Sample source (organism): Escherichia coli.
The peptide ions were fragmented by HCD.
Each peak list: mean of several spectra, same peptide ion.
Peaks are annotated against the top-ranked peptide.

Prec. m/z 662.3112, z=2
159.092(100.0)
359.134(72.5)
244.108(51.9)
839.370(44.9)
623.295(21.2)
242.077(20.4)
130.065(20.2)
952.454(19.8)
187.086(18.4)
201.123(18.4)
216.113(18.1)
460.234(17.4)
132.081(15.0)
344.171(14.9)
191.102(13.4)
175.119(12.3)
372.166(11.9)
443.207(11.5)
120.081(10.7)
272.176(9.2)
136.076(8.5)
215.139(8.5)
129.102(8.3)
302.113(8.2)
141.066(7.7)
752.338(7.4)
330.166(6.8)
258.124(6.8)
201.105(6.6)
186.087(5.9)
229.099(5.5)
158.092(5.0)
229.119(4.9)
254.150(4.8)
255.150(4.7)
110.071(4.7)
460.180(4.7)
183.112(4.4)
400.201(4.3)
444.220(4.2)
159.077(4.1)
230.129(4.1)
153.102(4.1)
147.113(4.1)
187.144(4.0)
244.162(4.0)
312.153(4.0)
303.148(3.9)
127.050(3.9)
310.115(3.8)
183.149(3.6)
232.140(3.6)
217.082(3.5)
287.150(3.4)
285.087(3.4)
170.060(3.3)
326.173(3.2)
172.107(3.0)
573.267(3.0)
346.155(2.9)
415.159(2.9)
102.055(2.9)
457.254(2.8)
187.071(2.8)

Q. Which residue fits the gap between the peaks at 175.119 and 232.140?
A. With a residue mass of 57.021, glycine (G) matches the gap of 57.021.

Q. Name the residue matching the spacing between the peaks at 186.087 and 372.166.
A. Difference 186.079, in line with tryptophan (W) (residue mass 186.079).

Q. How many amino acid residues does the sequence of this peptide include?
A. It contains 12 residues.

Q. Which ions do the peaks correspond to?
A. 175.119 is y(1) +R | 232.140 is y(2) +G | 460.234 is y(4) +PM | 623.295 is y(5) +Y | 752.338 is y(6) +E | 839.370 is y(7) +S | 952.454 is y(8) +I | 186.087 is b(3) +GGA | 372.166 is b(4) +W | 346.155 is y(3)-NH3 | 443.207 is y(4)-NH3 | 158.092 is a(3) | 344.171 is a(4) | 312.153 is internal-ISE-H2O | 330.166 is internal-ISE | 102.055 is immonium E | 136.076 is immonium Y | 159.092 is immonium W

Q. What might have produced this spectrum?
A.
1. GGAWISEYPMGR - very high

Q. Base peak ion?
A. That's immonium W at m/z 159.092, in other words the immonium ion of tryptophan.

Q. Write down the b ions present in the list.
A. b3 and b4.

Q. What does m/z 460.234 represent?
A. The ion y(4) gives the peak at m/z 460.234; it corresponds to the last 4 residues (PMGR), charge 1+.